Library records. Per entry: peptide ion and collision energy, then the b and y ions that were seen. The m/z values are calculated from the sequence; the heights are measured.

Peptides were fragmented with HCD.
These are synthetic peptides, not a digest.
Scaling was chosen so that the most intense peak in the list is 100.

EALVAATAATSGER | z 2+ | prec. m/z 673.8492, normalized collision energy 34
175.119	16	y1
201.087	78	b2
314.171	54	b3
361.183	4	y3
413.239	8	b4
448.215	7	y4
484.277	3	b5
549.263	12	y5
555.314	1	b6
620.300	23	y6
691.337	28	y7
792.385	43	y8
863.422	57	y9
934.459	100	y10
1033.527	30	y11
1146.611	4	y12

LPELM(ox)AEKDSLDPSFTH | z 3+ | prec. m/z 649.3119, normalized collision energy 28
156.077	52	y1
211.144	18	b2
257.124	22	y2
294.642	15	y5 2+
340.187	22	b3
352.156	2	y6 2+
404.193	8	y3
453.271	5	b4
491.225	5	y4
509.727	5	y9 2+
522.258	5	b9 2+
565.774	5	b10 2+
588.278	100	y5
600.306	8	b5
622.316	2	b11 2+
671.343	8	b6
673.815	2	y12 2+
679.829	12	b12 2+
703.305	22	y6
800.386	5	b7
816.389	8	y7
868.396	2	y15 2+
903.421	5	y8
1018.448	5	y9

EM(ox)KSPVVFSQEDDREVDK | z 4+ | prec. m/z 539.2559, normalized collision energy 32
147.113	19	y1
262.140	12	y2
277.085	2	b2
295.136	6	b5 2+
323.680	2	y5 2+
344.670	5	b6 2+
361.208	3	y3
381.193	7	y6 2+
394.205	2	b7 2+
405.180	1	b3
438.707	2	y7 2+
456.541	3	y11 3+
490.251	2	y4
492.212	8	b4
503.228	7	y8 2+
567.257	16	y9 2+
589.265	3	b5
610.773	78	y10 2+
626.646	1	y16 3+
646.352	7	y5
684.307	100	y11 2+
688.333	13	b6
733.842	46	y12 2+
761.379	7	y6
783.376	3	y13 2+
787.402	3	b7
831.902	2	y14 2+
875.418	1	y15 2+
876.406	7	y7
1005.448	9	y8
1133.507	3	y9
1220.539	6	y10

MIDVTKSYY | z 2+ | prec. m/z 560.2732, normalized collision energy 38
182.081	48	y1
245.132	73	b2
331.163	4	y5 2+
345.145	24	y2
360.159	94	b3
432.177	6	y3
459.227	6	b4
560.275	100	b5
661.319	63	y5
760.388	19	y6
775.402	10	b7
875.415	43	y7
988.499	5	y8

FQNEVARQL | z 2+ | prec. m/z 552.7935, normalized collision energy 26
260.160	2	y2
276.134	44	b2
390.177	6	b3
416.262	9	y3
423.217	2	b7 2+
479.259	7	y8 2+
487.299	25	y4
519.220	9	b4
586.367	23	y5
618.288	2	b5
715.410	16	y6
829.453	100	y7
845.426	6	b7
957.511	3	y8
973.485	1	b8

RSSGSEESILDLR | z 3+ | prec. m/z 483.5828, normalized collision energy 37
175.119	14	y1
288.203	100	y2
331.172	2	b3
388.194	10	b4
403.230	19	y3
475.226	18	b5
516.314	37	y4
604.269	33	b6
629.398	10	y5
716.430	15	y6
733.311	18	b7
820.343	13	b8
845.473	3	y7
933.427	2	b9

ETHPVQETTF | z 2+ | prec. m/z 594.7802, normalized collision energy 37
166.086	100	y1
267.134	51	y2
346.672	5	b6 2+
368.156	44	b3
465.209	8	b4
564.278	28	b5
692.336	28	b6
821.379	21	b7
922.427	7	b8

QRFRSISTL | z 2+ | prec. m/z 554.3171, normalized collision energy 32
132.102	55	y1
233.150	74	y2
285.167	22	b2
294.672	36	b4 2+
320.182	12	y3
338.188	30	b5 2+
394.730	11	b6 2+
432.235	4	b3
438.246	29	b7 2+
488.770	100	b8 2+
490.288	12	y8 2+
588.336	5	b4
676.399	10	y6
823.467	71	y7

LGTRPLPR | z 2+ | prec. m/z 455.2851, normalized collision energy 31
171.113	10	b2
175.119	40	y1
272.172	16	y2
368.229	7	b7 2+
370.232	5	y6 2+
398.743	7	y7 2+
428.262	25	b4
482.309	100	y4
638.410	40	y5
735.451	11	b7

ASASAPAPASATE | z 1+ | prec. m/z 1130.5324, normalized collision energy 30
230.114	1	b3
249.108	4	y2
317.146	2	b4
388.183	5	b5
407.177	3	y4
478.214	1	y5
485.235	4	b6
556.273	7	b7
575.267	100	y6
646.304	4	y7
653.325	3	b8
724.362	4	b9
743.357	51	y8
811.394	3	b10
814.394	9	y9
882.432	2	b11

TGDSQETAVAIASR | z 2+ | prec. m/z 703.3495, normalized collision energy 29
159.076	17	b2
175.119	9	y1
262.151	16	y2
274.103	43	b3
333.188	64	y3
361.135	21	b4
446.272	32	y4
489.194	17	b5
517.309	84	y5
523.285	2	y10 2+
566.801	1	y11 2+
616.378	56	y6
618.237	14	b6
687.415	59	y7
719.284	6	b7
788.462	100	y8
790.321	8	b8
889.390	5	b9
917.505	84	y9
960.427	4	b10
1045.564	24	y10
1073.511	2	b11
1132.596	16	y11
1247.623	5	y12
1304.644	2	y13

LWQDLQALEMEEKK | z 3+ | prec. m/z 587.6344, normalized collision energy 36
147.113	25	y1
275.208	63	y2
300.171	68	b2
332.670	3	y5 2+
397.192	4	y6 2+
404.250	35	y3
453.734	5	y7 2+
489.252	2	y8 2+
533.293	36	y4
543.256	44	b4
553.282	6	y9 2+
609.824	6	y10 2+
656.340	16	b5
664.333	77	y5
667.337	6	y11 2+
731.366	5	y12 2+
784.399	8	b6
793.376	94	y6
824.406	2	y13 2+
855.436	10	b7
906.460	80	y7
977.497	100	y8
1105.556	26	y9
1218.640	16	y10
1333.667	22	y11

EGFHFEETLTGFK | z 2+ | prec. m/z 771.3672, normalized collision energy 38
147.113	100	y1
187.071	18	b2
294.181	52	y2
334.140	5	b3
351.203	80	y3
452.250	91	y4
471.199	50	b4
489.204	13	b8 2+
565.334	22	y5
604.801	29	y10 2+
618.267	31	b5
666.382	23	y6
706.846	3	y12 2+
747.310	24	b6
795.425	21	y7
876.352	22	b7
924.467	41	y8
977.400	26	b8
1071.536	61	y9
1090.484	5	b9
1208.595	8	y10
1248.553	4	b11

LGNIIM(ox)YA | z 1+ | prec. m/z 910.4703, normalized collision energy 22
285.156	15	b3
398.240	60	b4
400.154	77	y3
511.324	71	b5
513.238	71	y4
626.322	9	y5
658.359	100	b6
740.365	13	y6
797.386	4	y7
821.423	92	b7